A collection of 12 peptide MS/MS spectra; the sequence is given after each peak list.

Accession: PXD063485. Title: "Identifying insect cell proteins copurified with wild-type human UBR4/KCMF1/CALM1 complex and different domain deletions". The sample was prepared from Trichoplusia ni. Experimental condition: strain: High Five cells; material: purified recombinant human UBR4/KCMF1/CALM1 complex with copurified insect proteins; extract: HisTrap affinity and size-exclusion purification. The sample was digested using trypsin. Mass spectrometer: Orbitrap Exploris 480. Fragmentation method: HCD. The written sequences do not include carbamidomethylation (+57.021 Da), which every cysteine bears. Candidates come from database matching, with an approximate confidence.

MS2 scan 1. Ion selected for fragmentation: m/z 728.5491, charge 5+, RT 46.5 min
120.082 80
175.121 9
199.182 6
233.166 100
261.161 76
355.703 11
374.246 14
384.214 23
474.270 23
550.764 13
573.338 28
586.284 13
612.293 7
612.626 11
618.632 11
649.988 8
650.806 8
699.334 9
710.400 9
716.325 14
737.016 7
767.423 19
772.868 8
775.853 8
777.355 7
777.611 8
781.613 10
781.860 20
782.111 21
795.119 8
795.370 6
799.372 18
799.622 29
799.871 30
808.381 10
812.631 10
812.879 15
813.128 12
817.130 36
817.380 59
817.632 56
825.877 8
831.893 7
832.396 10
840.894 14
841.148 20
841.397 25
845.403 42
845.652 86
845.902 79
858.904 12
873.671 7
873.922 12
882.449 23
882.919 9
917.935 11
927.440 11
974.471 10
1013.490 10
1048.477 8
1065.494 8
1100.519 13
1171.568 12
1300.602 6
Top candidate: FLLAAGADREHKTDEMHTALMEASMDGHVEVAR, probability 0.99
Residues whose order the peaks leave open: F1-L2, A5-G6, A7-K12, T13-M16, H28-V29, E30-A32
Fragment ions:
- imm(F), 120.082
- y1, 175.121
- a2, 233.166
- b2, 261.161
- y6^2+, 355.703
- b3, 374.246
- y7^2+, 384.214
- y4, 474.270
- y10^2+, 550.764
- b6, 573.338
- y11^2+, 586.284
- y17^3+, 618.632
- y12^2+, 650.806
- y6, 710.400
- y13^2+, 716.325
- y7, 767.423
- y14^2+, 772.868
- y21^3+, 777.355
- y15-NH3^2+, 799.871
- y15^2+, 808.381
- y16^2+, 858.904
- y8, 882.449
- y17^2+, 927.440
- y9, 1013.490
- y19-H2O^2+, 1048.477
- y29^3+, 1065.494
- y10, 1100.519
- y11, 1171.568
- y12, 1300.602

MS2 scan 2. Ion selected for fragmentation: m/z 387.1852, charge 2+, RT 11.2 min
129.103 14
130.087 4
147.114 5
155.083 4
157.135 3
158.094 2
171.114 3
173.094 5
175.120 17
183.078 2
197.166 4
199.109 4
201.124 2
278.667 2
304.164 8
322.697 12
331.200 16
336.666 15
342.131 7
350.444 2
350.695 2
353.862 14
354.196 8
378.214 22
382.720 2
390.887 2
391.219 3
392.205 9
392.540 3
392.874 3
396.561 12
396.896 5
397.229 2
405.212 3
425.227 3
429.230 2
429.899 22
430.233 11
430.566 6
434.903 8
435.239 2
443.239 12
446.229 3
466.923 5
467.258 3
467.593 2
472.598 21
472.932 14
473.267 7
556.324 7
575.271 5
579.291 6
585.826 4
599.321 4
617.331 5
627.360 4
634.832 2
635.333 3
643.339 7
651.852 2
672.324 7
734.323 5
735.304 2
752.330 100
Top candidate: TPEDPSK, probability 0.90
Residues whose order the peaks leave open: P5-S6
Fragment ions:
- y1-H2O, 129.103
- y1-NH3, 130.087
- y1, 147.114
- a2, 171.114
- b2, 199.109
- y3, 331.200
- y6^2+, 336.666
- y4, 446.229
- y5, 575.271
- y6, 672.324

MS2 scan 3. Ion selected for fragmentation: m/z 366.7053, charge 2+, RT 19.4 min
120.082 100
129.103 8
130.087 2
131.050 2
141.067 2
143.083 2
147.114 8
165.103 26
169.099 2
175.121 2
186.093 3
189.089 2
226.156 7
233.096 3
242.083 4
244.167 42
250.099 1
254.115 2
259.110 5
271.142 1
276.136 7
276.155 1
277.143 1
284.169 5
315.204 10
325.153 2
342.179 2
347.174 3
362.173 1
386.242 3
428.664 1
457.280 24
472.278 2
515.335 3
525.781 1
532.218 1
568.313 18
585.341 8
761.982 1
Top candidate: FQAAAPK, probability 0.99
Residues whose order the peaks leave open: none
Fragment ions:
- imm(F), 120.082
- y1-H2O, 129.103
- y1-NH3, 130.087
- internal-AA, 143.083
- y1, 147.114
- internal-AP, 169.099
- y2-H2O, 226.156
- y2, 244.167
- b2-NH3, 259.110
- internal-QAA, 271.142
- b2, 276.136
- y3, 315.204
- internal-QAAA, 342.179
- b3, 347.174
- y4, 386.242
- y5, 457.280
- y6-NH3, 568.313
- y6, 585.341

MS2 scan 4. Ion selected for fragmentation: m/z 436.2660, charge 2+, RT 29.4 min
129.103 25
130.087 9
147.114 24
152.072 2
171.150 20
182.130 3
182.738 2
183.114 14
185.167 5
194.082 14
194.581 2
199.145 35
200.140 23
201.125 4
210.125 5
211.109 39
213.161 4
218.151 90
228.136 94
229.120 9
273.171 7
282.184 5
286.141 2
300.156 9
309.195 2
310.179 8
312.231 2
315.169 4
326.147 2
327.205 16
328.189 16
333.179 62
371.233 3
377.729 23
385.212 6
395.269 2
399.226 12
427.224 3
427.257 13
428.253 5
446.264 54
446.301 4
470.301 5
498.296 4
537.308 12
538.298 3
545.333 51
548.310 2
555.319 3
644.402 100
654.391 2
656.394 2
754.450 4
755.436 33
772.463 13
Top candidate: VQVVIDAK, probability 0.99
Residues whose order the peaks leave open: none
Fragment ions:
- y1-H2O, 129.103
- y1-NH3, 130.087
- y1, 147.114
- internal-VV-CO, 171.150
- internal-VI-CO, 185.167
- internal-VV, 199.145
- a2, 200.140
- y2-NH3, 201.125
- b2-H2O, 210.125
- b2-NH3, 211.109
- internal-VI, 213.161
- y2, 218.151
- b2, 228.136
- internal-ID, 229.120
- y5^2+, 273.171
- internal-IDA, 300.156
- b3-H2O, 309.195
- b3-NH3, 310.179
- internal-VVI, 312.231
- y3-H2O, 315.169
- b3, 327.205
- internal-VID, 328.189
- y3, 333.179
- y7-H2O^2+, 377.729
- internal-VIDA, 399.226
- internal-VVID, 427.257
- y4-H2O, 428.253
- y4, 446.264
- y5, 545.333
- y6, 644.402
- b6, 654.391
- y7-H2O, 754.450
- y7-NH3, 755.436
- y7, 772.463

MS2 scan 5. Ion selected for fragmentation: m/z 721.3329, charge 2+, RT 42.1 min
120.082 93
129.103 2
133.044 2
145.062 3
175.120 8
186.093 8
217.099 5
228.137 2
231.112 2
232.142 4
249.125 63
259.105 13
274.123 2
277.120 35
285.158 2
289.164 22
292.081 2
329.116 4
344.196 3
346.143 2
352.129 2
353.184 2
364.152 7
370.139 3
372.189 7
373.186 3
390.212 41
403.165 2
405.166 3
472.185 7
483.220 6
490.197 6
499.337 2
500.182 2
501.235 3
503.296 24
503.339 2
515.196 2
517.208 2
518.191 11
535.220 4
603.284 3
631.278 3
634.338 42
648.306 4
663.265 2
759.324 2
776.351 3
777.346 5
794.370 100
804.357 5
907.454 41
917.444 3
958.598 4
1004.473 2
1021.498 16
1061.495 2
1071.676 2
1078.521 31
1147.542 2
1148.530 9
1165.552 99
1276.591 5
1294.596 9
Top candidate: FESGNLCMITGGR, probability 0.99
Residues whose order the peaks leave open: none
Fragment ions:
- imm(F), 120.082
- imm(C(cam)), 133.044
- internal-SG, 145.062
- y1, 175.120
- internal-NL, 228.137
- y2, 232.142
- a2, 249.125
- internal-SGN, 259.105
- internal-LC, 274.123
- b2, 277.120
- internal-GNL, 285.158
- y3, 289.164
- internal-CM, 292.081
- b3-H2O, 346.143
- b3, 364.152
- internal-SGNL, 372.189
- y4-NH3, 373.186
- y4, 390.212
- b4-H2O, 403.165
- internal-LCM, 405.166
- y5, 503.296
- b5-H2O, 517.208
- b5-NH3, 518.191
- b5, 535.220
- b6-NH3, 631.278
- y6, 634.338
- b6, 648.306
- y7-NH3, 777.346
- y7, 794.370
- y8, 907.454
- y9-NH3, 1004.473
- y9, 1021.498
- y10-NH3, 1061.495
- y10, 1078.521
- y11-H2O, 1147.542
- y11-NH3, 1148.530
- y11, 1165.552
- y12-H2O, 1276.591
- y12, 1294.596

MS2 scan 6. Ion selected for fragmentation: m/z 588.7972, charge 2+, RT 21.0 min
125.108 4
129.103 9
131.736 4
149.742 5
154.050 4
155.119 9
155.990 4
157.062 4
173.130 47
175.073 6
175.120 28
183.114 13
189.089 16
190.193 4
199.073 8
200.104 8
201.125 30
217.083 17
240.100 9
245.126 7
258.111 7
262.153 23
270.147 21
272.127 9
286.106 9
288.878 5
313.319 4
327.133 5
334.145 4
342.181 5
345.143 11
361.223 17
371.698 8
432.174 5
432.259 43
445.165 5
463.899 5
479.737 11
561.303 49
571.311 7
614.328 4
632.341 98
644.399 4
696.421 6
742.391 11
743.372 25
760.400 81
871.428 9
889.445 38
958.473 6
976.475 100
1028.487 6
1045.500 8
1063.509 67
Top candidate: LSSEQAEAVSR, probability 0.99
Residues whose order the peaks leave open: none
Fragment ions:
- internal-SS-H2O, 157.062
- a2, 173.130
- internal-SS, 175.073
- y1, 175.120
- b2-H2O, 183.114
- internal-SE-CO, 189.089
- internal-SE-H2O, 199.073
- internal-QA, 200.104
- b2, 201.125
- internal-SE, 217.083
- internal-EQ-H2O, 240.100
- y2-NH3, 245.126
- internal-EQ, 258.111
- y2, 262.153
- b3-H2O, 270.147
- internal-AEA, 272.127
- internal-SEQ-H2O, 327.133
- internal-SEQ, 345.143
- y3, 361.223
- y7-H2O^2+, 371.698
- internal-SSEQ, 432.174
- y4, 432.259
- y9-H2O^2+, 479.737
- y5, 561.303
- y6-H2O, 614.328
- y6, 632.341
- y7-H2O, 742.391
- y7-NH3, 743.372
- y7, 760.400
- y8-H2O, 871.428
- y8, 889.445
- y9-H2O, 958.473
- y9, 976.475
- y10-H2O, 1045.500
- y10, 1063.509

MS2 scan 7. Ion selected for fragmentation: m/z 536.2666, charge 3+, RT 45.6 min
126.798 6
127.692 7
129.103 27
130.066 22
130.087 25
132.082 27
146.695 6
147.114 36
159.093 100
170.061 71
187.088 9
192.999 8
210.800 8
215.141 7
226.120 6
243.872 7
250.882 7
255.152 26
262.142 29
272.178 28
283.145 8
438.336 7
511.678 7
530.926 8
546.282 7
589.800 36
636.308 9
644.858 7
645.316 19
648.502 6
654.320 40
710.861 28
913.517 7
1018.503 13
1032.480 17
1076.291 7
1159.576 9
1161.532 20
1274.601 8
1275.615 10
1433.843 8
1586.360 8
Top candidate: WLESALRDTSWDK, probability 0.99
Residues whose order the peaks leave open: A5-D8, T9-S10
Fragment ions:
- y1-H2O, 129.103
- y1-NH3, 130.087
- y1, 147.114
- imm(W), 159.093
- y2, 262.142
- a2, 272.178
- y9^2+, 546.282
- y10^2+, 589.800
- y5, 636.308
- y11-H2O^2+, 645.316
- y11^2+, 654.320
- y12^2+, 710.861
- b10, 1159.576

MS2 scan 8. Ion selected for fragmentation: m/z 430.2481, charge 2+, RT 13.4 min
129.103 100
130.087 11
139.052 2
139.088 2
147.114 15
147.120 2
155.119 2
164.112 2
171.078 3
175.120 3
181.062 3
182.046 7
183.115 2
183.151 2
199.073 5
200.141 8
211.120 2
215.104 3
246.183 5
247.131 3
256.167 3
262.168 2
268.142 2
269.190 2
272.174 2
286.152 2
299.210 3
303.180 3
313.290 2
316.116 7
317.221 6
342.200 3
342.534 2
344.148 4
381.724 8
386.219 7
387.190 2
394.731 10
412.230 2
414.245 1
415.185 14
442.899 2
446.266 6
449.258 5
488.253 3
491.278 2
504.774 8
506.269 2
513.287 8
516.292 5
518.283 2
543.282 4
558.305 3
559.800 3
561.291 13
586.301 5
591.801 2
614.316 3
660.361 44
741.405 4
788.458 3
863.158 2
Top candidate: AKVDEAVK, probability 0.99
Residues whose order the peaks leave open: none
Fragment ions:
- y1-H2O, 129.103
- y1-NH3, 130.087
- y1, 147.114
- b2-NH3, 183.115
- b2, 200.141
- y2, 246.183
- b3, 299.210
- internal-DEA, 316.116
- y3, 317.221
- internal-VDE, 344.148
- y7-NH3^2+, 386.219
- y7^2+, 394.731
- internal-VDEA, 415.185
- y4, 446.266
- b5, 543.282
- y5, 561.291
- b6, 614.316
- y6, 660.361
- y7, 788.458

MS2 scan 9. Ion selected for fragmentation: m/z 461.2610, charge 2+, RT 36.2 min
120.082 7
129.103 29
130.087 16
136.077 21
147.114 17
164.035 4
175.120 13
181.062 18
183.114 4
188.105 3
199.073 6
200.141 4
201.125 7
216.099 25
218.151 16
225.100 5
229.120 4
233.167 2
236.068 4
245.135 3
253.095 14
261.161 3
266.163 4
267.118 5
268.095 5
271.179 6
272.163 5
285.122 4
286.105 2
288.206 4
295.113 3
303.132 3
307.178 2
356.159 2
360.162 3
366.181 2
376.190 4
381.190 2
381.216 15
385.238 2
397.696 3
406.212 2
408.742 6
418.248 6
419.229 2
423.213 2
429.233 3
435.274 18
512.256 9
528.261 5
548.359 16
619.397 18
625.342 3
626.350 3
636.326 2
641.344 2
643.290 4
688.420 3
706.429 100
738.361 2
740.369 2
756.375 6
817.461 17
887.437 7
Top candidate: SQSAIFLR, probability 0.99
Residues whose order the peaks leave open: S1-Q2
Fragment ions:
- imm(F), 120.082
- y1, 175.120
- a2, 188.105
- b2-NH3, 199.073
- b2, 216.099
- internal-IF-CO, 233.167
- internal-IF, 261.161
- y2-NH3, 271.179
- internal-SAI, 272.163
- b3-H2O, 285.122
- b3-NH3, 286.105
- y2, 288.206
- b3, 303.132
- b4-H2O, 356.159
- y7-H2O^2+, 408.742
- y3-NH3, 418.248
- internal-SAIF, 419.229
- y3, 435.274
- y4, 548.359
- y5, 619.397
- y6-H2O, 688.420
- y6, 706.429
- y7-NH3, 817.461

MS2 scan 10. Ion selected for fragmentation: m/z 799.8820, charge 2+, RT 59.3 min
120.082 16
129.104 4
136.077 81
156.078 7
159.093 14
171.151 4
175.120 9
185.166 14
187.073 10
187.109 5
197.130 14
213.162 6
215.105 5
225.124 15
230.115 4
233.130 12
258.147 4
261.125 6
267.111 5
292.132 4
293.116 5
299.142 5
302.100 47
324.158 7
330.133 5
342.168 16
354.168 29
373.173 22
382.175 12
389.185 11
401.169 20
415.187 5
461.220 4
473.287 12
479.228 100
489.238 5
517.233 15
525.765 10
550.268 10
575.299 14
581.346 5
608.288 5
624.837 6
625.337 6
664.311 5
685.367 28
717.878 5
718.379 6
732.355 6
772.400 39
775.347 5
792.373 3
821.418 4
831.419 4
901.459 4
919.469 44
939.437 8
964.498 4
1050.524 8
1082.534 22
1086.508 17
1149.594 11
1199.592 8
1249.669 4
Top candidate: (-17.03)-QIEYYFSPDNLAR, probability 0.90
Residues whose order the peaks leave open: Q1-I2, P8-D9, N10-A12
Fragment ions:
- imm(F), 120.082
- imm(Y), 136.077
- y1, 175.120
- a2, 197.130
- b2, 225.124
- b3, 354.168
- y4, 473.287
- a4, 489.238
- b4, 517.233
- y6, 685.367
- y7, 772.400
- y8-H2O, 901.459
- y8, 919.469
- y9, 1082.534

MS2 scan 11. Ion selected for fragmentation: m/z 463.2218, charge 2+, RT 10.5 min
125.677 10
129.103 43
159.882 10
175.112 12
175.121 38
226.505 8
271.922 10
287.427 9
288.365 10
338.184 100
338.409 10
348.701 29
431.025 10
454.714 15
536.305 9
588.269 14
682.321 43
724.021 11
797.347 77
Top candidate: KDTQDYR, probability 0.98
Residues whose order the peaks leave open: T3-D5
Fragment ions:
- y1, 175.121
- y2, 338.184
- p-NH3^2+, 454.714
- b5, 588.269
- y5, 682.321
- y6, 797.347

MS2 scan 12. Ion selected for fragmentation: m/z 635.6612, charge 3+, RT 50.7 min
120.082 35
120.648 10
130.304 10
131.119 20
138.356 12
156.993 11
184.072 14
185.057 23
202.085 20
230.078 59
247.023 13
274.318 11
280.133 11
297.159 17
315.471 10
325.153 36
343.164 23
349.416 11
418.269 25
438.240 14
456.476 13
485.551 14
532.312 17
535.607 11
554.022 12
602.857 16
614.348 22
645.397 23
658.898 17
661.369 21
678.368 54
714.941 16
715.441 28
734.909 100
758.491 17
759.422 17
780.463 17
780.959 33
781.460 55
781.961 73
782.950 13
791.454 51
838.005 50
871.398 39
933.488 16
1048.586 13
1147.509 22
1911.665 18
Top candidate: LQQRDDDFELLNSLAK, probability 0.90
Residues whose order the peaks leave open: L1-D7, F8-E9, S13-K16
Fragment ions:
- imm(F), 120.082
- y4, 418.269
- y5, 532.312
- y6, 645.397
- b7, 871.398
- b9, 1147.509